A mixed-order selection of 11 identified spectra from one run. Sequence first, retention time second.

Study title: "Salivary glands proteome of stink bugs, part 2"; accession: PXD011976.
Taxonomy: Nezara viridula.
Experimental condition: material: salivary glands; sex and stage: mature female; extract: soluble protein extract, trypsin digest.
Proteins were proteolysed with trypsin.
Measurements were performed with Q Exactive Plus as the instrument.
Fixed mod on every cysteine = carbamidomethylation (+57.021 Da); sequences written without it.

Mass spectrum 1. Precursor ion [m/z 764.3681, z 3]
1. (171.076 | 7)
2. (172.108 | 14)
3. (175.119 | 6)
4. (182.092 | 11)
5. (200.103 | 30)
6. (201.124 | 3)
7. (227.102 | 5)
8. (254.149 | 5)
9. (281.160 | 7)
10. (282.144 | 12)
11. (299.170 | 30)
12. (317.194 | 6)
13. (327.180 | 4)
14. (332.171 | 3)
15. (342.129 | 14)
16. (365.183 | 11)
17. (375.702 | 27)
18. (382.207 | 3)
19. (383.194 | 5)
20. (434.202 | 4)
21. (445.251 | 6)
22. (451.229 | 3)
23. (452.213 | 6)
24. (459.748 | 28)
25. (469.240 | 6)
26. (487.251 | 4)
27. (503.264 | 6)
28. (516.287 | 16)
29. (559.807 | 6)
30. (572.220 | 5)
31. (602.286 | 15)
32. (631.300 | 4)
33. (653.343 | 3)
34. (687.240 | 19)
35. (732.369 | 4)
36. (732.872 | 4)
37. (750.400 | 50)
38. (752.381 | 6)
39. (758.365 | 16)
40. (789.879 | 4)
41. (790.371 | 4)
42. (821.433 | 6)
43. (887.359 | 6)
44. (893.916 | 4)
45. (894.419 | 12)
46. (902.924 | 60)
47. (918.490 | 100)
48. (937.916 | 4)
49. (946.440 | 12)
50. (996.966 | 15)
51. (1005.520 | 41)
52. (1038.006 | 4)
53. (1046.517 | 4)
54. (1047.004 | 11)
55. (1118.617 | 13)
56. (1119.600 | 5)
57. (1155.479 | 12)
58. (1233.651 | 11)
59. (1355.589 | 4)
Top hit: QAVTSPEDTEDLSPAPHAQAAR
Match probability: 0.99
Assigned peaks:
172.108	a2
175.119	y1
182.092	b2-H2O
200.103	b2
201.124	internal VT
227.102	internal PE
281.160	b3-H2O
282.144	b3-NH3
299.170	b3
317.194	y3
327.180	y6++
342.129	internal PED
375.702	y7++
382.207	b4-H2O
383.194	b4-NH3
445.251	y4
451.229	y9-NH3++
459.748	y9++
469.240	b5-H2O
487.251	b5
503.264	y10++
516.287	y5
559.807	y11++
572.220	internal PEDTE
653.343	y6
732.369	y14++
732.872	y14++ isotope
750.400	y7
758.365	parent-H2O+++
789.879	y15++
821.433	y8
893.916	y17-H2O++
894.419	y17-NH3++
902.924	y17++
918.490	y9
937.916	y18-NH3++
946.440	y18++
996.966	y19++
1005.520	y10
1118.617	y11
1155.479	b11-H2O
1355.589	b13-H2O
RT (min): 21.4

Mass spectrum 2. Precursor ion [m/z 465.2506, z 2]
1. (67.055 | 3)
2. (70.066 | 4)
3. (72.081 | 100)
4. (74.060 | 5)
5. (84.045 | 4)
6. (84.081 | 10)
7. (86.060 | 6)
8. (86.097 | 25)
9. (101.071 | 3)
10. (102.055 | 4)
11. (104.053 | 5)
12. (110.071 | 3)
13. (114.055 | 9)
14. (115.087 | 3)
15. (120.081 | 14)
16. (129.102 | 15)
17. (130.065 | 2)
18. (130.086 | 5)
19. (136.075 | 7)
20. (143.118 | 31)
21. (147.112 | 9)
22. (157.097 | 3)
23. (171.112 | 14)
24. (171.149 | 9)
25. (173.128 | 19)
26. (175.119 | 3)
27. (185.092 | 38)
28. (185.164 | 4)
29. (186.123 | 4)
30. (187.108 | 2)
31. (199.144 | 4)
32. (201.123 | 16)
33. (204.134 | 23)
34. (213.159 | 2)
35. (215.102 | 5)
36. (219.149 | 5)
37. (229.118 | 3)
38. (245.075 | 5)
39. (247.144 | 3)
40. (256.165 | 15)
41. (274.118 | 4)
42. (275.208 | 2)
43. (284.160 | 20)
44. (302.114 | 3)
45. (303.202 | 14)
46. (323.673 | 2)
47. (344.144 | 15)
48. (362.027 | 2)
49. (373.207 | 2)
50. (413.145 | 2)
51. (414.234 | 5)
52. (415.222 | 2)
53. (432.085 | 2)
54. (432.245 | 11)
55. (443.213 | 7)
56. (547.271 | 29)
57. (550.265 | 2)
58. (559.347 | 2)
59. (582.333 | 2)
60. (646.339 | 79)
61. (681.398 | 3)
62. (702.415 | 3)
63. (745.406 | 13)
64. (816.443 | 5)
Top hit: (ac)-AAVVDEVGK
Match probability: 0.99
Assigned peaks:
72.081	Imm-V
84.045	Imm-E-H2O
84.081	Imm-K-NH3
86.060	a1
102.055	Imm-E
114.055	b1
129.102	y1-H2O
130.086	y1-NH3
143.118	internal AV-CO
147.112	y1
157.097	a2
171.112	internal AV
171.149	internal VV-CO
185.092	b2
186.123	y2-H2O
187.108	y2-NH3
199.144	internal VV
201.123	internal EV-CO
204.134	y2
215.102	internal VD
229.118	internal EV
245.075	internal DE
256.165	a3
284.160	b3
303.202	y3
323.673	y6++
344.144	internal VDE
373.207	y7++
414.234	y4-H2O
415.222	y4-NH3
432.245	y4
443.213	internal VVDE
547.271	y5
646.339	y6
745.406	y7
816.443	y8
RT (min): 29.4

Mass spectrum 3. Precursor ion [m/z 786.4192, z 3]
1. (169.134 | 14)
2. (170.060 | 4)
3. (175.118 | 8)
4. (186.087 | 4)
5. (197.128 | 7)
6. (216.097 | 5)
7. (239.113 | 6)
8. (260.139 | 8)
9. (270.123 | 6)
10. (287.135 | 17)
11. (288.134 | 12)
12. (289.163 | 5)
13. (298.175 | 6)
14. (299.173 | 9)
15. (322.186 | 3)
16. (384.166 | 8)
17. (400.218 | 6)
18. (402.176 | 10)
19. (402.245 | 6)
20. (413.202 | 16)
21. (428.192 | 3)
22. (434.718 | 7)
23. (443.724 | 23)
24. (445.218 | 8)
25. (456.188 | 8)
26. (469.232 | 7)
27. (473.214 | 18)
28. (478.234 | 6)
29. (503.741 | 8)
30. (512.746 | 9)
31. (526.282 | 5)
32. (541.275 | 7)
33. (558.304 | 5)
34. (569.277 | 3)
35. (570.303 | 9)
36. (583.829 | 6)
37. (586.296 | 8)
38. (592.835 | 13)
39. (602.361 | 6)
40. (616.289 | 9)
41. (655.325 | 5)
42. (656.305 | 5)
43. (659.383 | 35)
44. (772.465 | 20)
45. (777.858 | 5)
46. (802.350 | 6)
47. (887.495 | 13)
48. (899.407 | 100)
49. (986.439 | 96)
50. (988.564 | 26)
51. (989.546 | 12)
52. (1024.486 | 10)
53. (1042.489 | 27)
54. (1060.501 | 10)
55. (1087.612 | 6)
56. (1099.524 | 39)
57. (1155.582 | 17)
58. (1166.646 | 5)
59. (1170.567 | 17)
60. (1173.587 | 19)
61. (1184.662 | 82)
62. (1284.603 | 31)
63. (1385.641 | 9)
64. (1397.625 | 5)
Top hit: HTIFATNTSSLPVTDIGTVINR
Match probability: 0.99
Assigned peaks:
175.118	y1
239.113	b2
287.135	internal ATN
289.163	y2
298.175	internal SLP
402.245	y3
413.202	internal PVTD
434.718	b8-H2O++
443.724	b8++
478.234	b9-H2O++
570.303	b5
583.829	y11-H2O++
592.835	y11++
602.361	y5
659.383	y6
772.465	y7
887.495	y8
1042.489	b10-H2O
1060.501	b10
1087.612	y10
1155.582	b11-H2O
1166.646	y11-H2O
1173.587	b11
1184.662	y11
Looks chimeric with: WTNALSPGEYMFR (2+), giving b2 288.134, y2 322.186, b3 402.176, b4 473.214, b5 586.296, y4 616.289, y6 802.350, y7 899.407, y8 986.439, y9 1099.524, y10 1170.567, y11 1284.603, y12 1385.641, b12 1397.625
RT (min): 44.4

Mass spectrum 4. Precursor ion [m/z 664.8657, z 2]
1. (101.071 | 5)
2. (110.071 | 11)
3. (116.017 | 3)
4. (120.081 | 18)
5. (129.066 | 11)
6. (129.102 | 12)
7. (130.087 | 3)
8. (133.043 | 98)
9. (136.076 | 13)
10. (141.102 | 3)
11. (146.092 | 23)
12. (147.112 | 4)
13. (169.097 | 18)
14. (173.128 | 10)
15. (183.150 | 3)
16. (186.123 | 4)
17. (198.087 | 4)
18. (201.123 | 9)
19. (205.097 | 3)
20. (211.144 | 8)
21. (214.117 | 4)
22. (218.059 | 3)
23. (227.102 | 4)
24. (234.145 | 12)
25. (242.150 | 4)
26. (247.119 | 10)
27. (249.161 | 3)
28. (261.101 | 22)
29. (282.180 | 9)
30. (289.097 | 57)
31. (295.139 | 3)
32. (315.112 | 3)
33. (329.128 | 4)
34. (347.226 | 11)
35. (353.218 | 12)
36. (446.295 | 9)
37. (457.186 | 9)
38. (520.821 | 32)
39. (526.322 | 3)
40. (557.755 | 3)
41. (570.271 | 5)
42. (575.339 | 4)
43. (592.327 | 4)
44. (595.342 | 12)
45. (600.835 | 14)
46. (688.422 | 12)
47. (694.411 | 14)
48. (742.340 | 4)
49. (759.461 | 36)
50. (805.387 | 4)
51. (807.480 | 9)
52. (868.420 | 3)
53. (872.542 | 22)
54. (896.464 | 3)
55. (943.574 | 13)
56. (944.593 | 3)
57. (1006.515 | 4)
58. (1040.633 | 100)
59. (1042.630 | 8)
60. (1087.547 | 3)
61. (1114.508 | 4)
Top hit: AGCPALALEVLSK
Match probability: 0.99
Assigned peaks:
101.071	a2
129.066	b2
129.102	y1-H2O
130.087	y1-NH3
133.043	Imm-C(cam)
141.102	internal PA-CO
147.112	y1
169.097	internal PA
173.128	internal LS-CO
201.123	internal LS
218.059	internal GC
234.145	y2
261.101	a3
282.180	internal PAL
289.097	b3
315.112	internal GCP
329.128	internal CPA
347.226	y3
353.218	internal PALA
446.295	y4
457.186	b5
520.821	y10++
570.271	b6
575.339	y5
592.327	y11-NH3++
595.342	internal PALALE
600.835	y11++
688.422	y6
759.461	y7
872.542	y8
943.574	y9
1040.633	y10
RT (min): 42.0

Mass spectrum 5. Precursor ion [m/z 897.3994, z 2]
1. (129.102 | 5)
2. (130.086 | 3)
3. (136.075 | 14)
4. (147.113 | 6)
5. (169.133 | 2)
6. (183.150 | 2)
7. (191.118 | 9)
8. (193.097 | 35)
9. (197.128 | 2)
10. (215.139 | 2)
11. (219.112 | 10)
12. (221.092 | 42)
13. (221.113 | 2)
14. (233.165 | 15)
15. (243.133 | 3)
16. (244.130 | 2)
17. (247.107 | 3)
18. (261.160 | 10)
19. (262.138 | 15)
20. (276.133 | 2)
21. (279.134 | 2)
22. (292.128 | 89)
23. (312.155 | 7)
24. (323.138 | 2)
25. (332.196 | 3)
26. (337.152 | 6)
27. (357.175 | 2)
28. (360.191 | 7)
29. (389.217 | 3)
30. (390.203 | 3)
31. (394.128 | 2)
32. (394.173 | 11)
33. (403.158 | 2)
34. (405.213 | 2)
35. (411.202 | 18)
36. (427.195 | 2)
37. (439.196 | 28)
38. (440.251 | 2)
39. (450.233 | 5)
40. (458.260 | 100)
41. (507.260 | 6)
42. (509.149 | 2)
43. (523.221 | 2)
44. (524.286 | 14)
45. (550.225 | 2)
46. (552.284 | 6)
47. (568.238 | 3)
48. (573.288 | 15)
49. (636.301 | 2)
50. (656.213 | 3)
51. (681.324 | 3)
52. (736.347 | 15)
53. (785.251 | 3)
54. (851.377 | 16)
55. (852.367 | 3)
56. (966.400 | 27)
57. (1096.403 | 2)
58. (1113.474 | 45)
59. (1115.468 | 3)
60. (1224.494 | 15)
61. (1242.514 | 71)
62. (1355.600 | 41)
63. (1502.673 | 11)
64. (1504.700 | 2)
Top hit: GYAFIEFDDYDPVDK
Match probability: 0.99
Assigned peaks:
129.102	y1-H2O
130.086	y1-NH3
136.075	Imm-Y
147.113	y1
169.133	internal PV-CO
191.118	internal AF-CO
193.097	a2
197.128	internal PV
215.139	internal IE-CO
219.112	internal AF
221.092	b2
233.165	internal FI-CO
243.133	internal IE
244.130	y2-H2O
261.160	internal FI
262.138	y2
292.128	b3
312.155	internal DPV
332.196	internal AFI
390.203	internal FIE
411.202	a4
439.196	b4
440.251	y4-H2O
458.260	y4
509.149	internal DDYD
524.286	a5
552.284	b5
573.288	y5
681.324	b6
736.347	y6
851.377	y7
966.400	y8
1113.474	y9
1224.494	y10-H2O
1242.514	y10
1355.600	y11
1502.673	y12
RT (min): 48.2

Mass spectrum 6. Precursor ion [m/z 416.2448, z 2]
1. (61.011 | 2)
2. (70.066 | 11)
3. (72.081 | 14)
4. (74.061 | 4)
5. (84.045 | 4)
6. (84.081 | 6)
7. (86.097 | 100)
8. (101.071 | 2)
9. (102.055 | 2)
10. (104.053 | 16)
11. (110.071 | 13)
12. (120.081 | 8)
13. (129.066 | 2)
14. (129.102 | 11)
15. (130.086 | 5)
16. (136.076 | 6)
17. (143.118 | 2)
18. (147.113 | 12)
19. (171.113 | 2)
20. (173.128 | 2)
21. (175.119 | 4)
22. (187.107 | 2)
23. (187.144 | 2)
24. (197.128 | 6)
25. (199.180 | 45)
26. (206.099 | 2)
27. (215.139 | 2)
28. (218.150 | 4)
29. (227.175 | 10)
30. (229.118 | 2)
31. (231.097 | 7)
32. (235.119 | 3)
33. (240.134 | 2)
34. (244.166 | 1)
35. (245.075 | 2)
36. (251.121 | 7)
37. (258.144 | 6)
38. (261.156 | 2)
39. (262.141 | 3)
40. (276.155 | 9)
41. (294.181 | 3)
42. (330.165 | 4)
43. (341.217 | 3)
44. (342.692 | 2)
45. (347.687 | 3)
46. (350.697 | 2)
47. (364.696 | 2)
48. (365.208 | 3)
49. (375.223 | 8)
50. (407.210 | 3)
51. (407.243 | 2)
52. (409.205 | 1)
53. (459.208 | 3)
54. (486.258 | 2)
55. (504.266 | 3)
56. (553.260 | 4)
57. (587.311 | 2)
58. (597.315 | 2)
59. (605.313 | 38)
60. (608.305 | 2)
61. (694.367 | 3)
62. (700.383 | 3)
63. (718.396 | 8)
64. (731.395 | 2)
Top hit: LLTEVEK
Match probability: 0.99
Assigned peaks:
72.081	Imm-V
74.061	Imm-T
84.045	Imm-E-H2O
84.081	Imm-K-NH3
86.097	Imm-L/I
102.055	Imm-E
129.102	y1-H2O
130.086	y1-NH3
147.113	y1
187.144	internal LT-CO
197.128	internal LT-H2O
199.180	a2
215.139	internal LT
227.175	b2
229.118	internal EV
231.097	internal TE
258.144	y2-H2O
276.155	y2
330.165	internal TEV
350.697	y6-H2O++
375.223	y3
407.243	parent-H2O++
459.208	internal TEVE
486.258	y4-H2O
504.266	y4
605.313	y5
700.383	y6-H2O
718.396	y6
RT (min): 18.2

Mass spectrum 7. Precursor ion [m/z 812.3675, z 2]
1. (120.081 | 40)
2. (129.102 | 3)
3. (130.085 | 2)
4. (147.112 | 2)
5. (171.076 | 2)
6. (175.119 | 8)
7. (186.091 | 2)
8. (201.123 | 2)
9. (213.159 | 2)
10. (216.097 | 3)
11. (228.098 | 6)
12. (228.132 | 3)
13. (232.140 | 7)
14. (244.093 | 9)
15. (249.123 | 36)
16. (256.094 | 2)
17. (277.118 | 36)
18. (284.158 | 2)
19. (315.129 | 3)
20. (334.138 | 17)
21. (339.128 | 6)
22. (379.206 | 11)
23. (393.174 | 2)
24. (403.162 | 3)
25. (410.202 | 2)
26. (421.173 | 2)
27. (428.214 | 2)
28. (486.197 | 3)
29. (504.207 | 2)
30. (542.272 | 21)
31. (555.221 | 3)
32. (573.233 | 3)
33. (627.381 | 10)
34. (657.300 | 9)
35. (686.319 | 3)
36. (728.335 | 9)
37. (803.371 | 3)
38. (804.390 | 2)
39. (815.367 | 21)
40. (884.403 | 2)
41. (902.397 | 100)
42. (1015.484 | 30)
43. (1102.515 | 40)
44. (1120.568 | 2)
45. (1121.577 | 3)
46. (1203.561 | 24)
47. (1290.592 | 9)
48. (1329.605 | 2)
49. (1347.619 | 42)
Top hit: FEGSTSISSADYFGR
Match probability: 0.99
Assigned peaks:
120.081	Imm-F
175.119	y1
201.123	internal SI
232.140	y2
249.123	a2
277.118	b2
334.138	b3
379.206	y3
393.174	a4
403.162	b4-H2O
421.173	b4
504.207	b5-H2O
542.272	y4
657.300	y5
728.335	y6
815.367	y7
902.397	y8
1015.484	y9
1102.515	y10
1203.561	y11
1290.592	y12
1329.605	y13-H2O
1347.619	y13
RT (min): 33.1

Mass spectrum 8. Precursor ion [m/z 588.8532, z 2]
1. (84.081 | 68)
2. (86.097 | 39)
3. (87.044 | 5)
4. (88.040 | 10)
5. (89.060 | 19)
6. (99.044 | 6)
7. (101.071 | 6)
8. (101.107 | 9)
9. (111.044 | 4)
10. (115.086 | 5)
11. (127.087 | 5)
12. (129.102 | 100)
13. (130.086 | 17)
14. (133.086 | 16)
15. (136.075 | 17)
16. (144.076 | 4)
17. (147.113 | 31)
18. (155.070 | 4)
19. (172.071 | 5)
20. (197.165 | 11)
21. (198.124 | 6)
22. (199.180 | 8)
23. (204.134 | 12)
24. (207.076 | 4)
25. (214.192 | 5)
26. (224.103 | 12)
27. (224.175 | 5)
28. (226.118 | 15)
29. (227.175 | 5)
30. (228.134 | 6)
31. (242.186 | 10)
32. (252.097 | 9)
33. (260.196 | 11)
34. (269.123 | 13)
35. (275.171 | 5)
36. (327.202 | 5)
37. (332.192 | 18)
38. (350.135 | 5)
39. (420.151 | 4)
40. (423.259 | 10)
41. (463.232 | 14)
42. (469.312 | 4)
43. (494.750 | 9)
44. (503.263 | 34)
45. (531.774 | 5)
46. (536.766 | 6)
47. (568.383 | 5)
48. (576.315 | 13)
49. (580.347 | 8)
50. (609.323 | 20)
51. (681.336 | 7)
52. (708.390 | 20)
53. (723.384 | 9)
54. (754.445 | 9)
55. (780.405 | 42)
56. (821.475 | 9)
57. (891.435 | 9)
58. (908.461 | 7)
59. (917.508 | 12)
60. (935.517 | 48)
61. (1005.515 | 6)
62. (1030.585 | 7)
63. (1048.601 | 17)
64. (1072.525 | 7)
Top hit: KINLVGEYIK
Match probability: 0.99
Assigned peaks:
84.081	Imm-K-NH3
86.097	Imm-L/I
101.107	a1
129.102	y1-H2O
130.086	y1-NH3
136.075	Imm-Y
147.113	y1
214.192	a2
224.175	b2-H2O
242.186	b2
260.196	y2
327.202	internal NLV
350.135	internal GEY
423.259	y3
469.312	b4
568.383	b5
609.323	y5
708.390	y6
754.445	b7
821.475	y7
917.508	b8
935.517	y8
1030.585	b9
1048.601	y9
RT (min): 30.4

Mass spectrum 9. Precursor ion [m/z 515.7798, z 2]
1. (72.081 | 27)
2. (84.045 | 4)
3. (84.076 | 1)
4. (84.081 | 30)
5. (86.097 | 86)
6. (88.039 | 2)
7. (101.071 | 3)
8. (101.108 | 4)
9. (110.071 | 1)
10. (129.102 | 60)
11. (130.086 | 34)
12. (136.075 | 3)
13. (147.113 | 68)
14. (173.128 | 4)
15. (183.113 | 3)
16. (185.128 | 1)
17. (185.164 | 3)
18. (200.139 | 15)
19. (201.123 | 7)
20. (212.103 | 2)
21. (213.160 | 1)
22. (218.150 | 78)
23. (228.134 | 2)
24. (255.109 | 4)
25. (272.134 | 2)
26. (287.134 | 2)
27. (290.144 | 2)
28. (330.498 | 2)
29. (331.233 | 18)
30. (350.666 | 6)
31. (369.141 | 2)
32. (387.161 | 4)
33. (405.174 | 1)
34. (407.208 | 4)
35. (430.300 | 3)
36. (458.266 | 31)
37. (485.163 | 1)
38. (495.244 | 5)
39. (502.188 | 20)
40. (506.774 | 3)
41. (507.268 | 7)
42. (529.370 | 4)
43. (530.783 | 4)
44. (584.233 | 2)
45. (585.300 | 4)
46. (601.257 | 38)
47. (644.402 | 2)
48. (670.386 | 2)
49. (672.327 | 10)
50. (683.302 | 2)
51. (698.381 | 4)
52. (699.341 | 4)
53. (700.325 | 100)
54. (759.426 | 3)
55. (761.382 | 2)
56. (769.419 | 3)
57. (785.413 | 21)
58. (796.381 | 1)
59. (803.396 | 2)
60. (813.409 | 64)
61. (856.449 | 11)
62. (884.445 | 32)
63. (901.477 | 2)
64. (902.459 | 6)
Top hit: DRDDVVIAK
Match probability: 0.99
Assigned peaks:
72.081	Imm-V
84.081	Imm-K-NH3
86.097	Imm-L/I
88.039	a1
101.108	Imm-K
129.102	y1-H2O
130.086	y1-NH3
147.113	y1
185.128	internal IA
185.164	internal VI-CO
200.139	y2-H2O
201.123	y2-NH3
213.160	internal VI
218.150	y2
255.109	b2-NH3
272.134	b2
331.233	y3
350.666	b6++
387.161	b3
407.208	b7++
430.300	y4
458.266	y8++
485.163	b4-NH3
502.188	b4
506.774	parent-H2O++
507.268	parent-NH3++
529.370	y5
584.233	b5-NH3
601.257	b5
644.402	y6
672.327	a6
683.302	b6-NH3
700.325	b6
759.426	y7
785.413	a7
796.381	b7-NH3
813.409	b7
856.449	a8
884.445	b8
RT (min): 15.2

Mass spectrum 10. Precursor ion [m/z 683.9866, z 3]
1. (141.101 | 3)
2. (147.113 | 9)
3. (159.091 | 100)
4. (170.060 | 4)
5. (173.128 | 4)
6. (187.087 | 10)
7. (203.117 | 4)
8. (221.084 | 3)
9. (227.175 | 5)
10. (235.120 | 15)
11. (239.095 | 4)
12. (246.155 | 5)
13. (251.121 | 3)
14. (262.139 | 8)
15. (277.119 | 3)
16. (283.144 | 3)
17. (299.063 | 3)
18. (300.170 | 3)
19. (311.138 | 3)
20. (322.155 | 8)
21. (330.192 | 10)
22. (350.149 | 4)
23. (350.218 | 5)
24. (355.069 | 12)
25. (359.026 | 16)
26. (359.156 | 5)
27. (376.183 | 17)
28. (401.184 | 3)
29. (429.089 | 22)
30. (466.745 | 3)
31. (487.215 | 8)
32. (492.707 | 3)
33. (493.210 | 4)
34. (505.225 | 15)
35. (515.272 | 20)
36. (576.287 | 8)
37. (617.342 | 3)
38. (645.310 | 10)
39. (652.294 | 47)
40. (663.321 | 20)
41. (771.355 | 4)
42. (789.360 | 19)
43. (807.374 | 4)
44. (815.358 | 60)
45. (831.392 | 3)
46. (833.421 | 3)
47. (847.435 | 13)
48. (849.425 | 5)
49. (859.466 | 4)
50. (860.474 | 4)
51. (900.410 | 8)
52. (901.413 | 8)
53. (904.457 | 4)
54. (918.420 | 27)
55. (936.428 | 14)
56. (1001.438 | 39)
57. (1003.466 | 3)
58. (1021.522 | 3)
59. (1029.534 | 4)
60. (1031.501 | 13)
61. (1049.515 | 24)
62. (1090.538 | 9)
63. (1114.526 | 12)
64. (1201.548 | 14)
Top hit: HPLNNSWSLWYFENDK
Match probability: 0.99
Assigned peaks:
147.113	y1
159.091	Imm-W
235.120	b2
262.139	y2
277.119	internal FE
283.144	internal YF-CO
300.170	internal LW
311.138	internal YF
322.155	internal WY-CO
330.192	b3-H2O
350.149	internal WY
359.156	y3-NH3
376.183	y3
487.215	y4-H2O
492.707	y7-NH3++
505.225	y4
576.287	b5
645.310	b6-H2O
652.294	y5
663.321	b6
815.358	y6
831.392	b7-H2O
918.420	b8-H2O
936.428	b8
1001.438	y7
1021.522	a9
1031.501	b9-H2O
1049.515	b9
1114.526	y8
1201.548	y9
RT (min): 45.9

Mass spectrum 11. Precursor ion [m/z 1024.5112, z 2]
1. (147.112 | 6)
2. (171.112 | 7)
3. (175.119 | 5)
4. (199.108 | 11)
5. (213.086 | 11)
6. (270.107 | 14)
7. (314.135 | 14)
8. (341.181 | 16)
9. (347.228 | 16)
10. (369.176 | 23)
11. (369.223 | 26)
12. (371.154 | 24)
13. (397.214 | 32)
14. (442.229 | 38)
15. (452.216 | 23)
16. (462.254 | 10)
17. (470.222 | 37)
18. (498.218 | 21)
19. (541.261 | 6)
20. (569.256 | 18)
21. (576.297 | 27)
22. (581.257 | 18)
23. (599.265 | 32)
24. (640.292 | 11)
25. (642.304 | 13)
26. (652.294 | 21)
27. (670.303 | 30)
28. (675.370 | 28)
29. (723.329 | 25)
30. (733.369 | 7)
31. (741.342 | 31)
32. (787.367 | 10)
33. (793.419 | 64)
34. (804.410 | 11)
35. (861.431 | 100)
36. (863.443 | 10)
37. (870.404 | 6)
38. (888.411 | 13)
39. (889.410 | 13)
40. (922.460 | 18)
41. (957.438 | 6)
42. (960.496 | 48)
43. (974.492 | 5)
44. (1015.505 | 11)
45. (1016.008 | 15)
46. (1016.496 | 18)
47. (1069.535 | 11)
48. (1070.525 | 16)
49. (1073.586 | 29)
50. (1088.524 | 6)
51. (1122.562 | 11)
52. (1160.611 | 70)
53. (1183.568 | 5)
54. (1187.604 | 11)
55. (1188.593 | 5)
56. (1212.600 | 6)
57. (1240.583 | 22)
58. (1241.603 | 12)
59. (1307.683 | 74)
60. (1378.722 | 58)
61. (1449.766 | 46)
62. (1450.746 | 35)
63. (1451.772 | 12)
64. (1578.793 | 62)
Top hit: TPDGVEAAFSLVGEVNDTVK
Match probability: 0.99
Assigned peaks:
147.112	y1
171.112	a2
199.108	b2
213.086	internal PD
270.107	internal PDG
314.135	b3
347.228	y3
369.176	internal PDGV
371.154	b4
442.229	a5
452.216	b5-H2O
462.254	y4
470.222	b5
498.218	internal PDGVE
569.256	internal PDGVEA
576.297	y5
581.257	b6-H2O
599.265	b6
642.304	a7
652.294	b7-H2O
670.303	b7
675.370	y6
723.329	b8-H2O
741.342	b8
804.410	y7
861.431	y8
870.404	b9-H2O
888.411	b9
889.410	b9 isotope
957.438	b10-H2O
960.496	y9
1015.505	parent-H2O++
1016.008	parent-NH3++
1070.525	b11-H2O
1073.586	y10
1088.524	b11
1160.611	y11
1187.604	b12
1307.683	y12
1378.722	y13
1449.766	y14
1578.793	y15
RT (min): 53.2